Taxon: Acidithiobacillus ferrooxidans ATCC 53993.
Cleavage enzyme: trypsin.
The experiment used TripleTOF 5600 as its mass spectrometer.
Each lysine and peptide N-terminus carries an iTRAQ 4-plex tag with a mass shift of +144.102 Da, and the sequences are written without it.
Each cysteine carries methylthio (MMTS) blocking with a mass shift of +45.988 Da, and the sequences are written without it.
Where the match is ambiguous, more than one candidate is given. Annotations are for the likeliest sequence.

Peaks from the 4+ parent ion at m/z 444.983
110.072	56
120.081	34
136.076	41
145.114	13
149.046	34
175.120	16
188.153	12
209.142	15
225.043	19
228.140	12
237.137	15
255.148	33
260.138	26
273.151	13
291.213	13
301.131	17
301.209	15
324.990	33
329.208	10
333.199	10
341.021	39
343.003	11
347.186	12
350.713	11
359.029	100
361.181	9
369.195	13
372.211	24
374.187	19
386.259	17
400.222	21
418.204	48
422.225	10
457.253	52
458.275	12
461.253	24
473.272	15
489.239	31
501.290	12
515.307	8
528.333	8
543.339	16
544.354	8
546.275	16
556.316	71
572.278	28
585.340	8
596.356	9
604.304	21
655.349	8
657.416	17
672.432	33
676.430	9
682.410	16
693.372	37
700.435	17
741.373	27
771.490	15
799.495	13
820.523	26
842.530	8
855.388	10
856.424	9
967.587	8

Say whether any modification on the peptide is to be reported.
Nope.

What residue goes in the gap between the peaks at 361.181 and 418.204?
Difference 57.023, in line with glycine (G) (residue mass 57.021).

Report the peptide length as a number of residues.
A total of 15 residues.

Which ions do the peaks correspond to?
* 110.072 = immonium H
* 120.081 = immonium F
* 136.076 = immonium Y
* 175.120 = y1
* 255.148 = y2-NH3
* 260.138 = b1
* 347.186 = y6^2
* 361.181 = b2
* 369.195 = y3-NH3
* 418.204 = b3
* 457.253 = y4
* 489.239 = b4
* 556.316 = y5
* 572.278 = b5-H2O
* 693.372 = y6
* 856.424 = y7

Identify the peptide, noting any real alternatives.
DTGATIFAYHVANPR
Conf.: high
Not ruled out: none